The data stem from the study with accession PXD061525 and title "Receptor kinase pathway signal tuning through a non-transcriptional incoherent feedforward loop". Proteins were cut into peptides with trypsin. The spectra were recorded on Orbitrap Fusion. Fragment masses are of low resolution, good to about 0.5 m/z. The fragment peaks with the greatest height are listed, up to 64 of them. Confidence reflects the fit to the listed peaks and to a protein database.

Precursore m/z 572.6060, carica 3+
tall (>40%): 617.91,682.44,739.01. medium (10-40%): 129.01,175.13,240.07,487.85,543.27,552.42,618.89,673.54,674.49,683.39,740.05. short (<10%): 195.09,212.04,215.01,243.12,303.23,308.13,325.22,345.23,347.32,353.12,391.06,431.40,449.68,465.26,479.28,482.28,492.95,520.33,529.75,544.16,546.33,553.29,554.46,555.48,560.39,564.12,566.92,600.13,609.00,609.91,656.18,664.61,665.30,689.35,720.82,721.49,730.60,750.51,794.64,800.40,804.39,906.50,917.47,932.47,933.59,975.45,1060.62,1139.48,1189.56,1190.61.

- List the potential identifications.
  (pyro)-QQLEMEREEEQKR 99%

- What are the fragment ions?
  * 175.13 = y1
* 212.04 = a2
* 240.07 = b2
* 303.23 = y2
* 325.22 = a3
* 353.12 = b3
* 431.40 = y3
* 465.26 = b4-NH3
* 482.28 = b4
* 487.85 = y7²⁺
* 543.27 = y4-NH3 or y8-H2O²⁺
* 552.42 = y8²⁺
* 560.39 = y4
* 617.91 = y9²⁺
* 673.54 = y10-H2O²⁺
* 682.44 = y10²⁺
* 689.35 = y5
* 739.01 = y11²⁺

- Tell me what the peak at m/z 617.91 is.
  That peak, m/z 617.91, is y9²⁺: the last 9 residues (MEREEEQKR), charge 2+.

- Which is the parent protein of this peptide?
  Eukaryotic translation initiation factor 3 subunit A (TIF3A1, Q9LD55), residues 581 to 593 (not unique: other genes encoding it, 3).